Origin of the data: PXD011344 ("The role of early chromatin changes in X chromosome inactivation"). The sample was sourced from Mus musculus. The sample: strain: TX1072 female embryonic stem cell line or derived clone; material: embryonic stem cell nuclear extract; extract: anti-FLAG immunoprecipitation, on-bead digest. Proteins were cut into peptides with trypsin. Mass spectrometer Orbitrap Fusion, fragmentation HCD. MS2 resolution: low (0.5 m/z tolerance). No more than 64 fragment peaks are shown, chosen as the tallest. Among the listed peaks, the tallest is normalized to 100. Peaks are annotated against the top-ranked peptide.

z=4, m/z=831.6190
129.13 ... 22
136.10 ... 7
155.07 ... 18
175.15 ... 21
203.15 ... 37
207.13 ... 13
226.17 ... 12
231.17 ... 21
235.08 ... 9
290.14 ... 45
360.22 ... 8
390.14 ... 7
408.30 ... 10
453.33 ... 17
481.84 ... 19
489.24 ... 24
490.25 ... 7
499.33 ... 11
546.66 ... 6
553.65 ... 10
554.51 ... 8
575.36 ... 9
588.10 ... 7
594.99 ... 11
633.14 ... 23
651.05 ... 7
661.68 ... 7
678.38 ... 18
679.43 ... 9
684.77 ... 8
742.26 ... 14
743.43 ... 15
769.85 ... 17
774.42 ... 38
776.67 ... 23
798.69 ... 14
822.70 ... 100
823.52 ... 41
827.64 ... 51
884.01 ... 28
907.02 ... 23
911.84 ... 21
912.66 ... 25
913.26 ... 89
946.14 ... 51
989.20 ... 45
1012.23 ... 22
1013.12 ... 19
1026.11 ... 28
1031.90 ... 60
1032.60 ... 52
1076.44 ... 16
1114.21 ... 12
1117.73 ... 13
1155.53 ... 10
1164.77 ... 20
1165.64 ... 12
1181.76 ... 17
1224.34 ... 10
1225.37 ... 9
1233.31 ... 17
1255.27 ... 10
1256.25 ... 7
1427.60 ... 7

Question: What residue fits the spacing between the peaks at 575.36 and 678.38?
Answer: Subtraction gives 103.02, which matches the residue mass of cysteine (C) (103.01).

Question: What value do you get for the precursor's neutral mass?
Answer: With 1.00728 as the proton mass, (m/z − 1.00728) × 4 = 3322.447 Da.

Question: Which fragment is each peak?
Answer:
- y1, 175.15
- a2, 203.15
- b2, 231.17
- y2, 290.14
- b3, 360.22
- y7^2, 408.30
- y8^2, 481.84
- b4, 489.24
- b4+i, 490.25
- y9^2, 546.66
- y5, 575.36
- b5, 588.10
- y16^3, 594.99
- y17^3, 633.14
- y6, 678.38
- y6+i, 679.43
- y14^2, 769.85
- y22^3, 822.70
- y24^3, 884.01
- y26^3, 946.14
- y27^3, 989.20
- b28^3, 1012.23
- y28^3, 1031.90
- y20^2, 1114.21
- y21-H2O^2, 1155.53
- y21^2, 1164.77
- b22^2, 1181.76
- y22^2, 1233.31
- b23^2, 1255.27
- b13, 1427.60

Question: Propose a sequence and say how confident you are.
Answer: VMEEVSAIHTSQDDRSSASTTEFHCVADDR
Confidence: high, 99%

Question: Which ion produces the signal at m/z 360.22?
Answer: m/z 360.22 is b3: the first 3 residues (VME), charge 1+.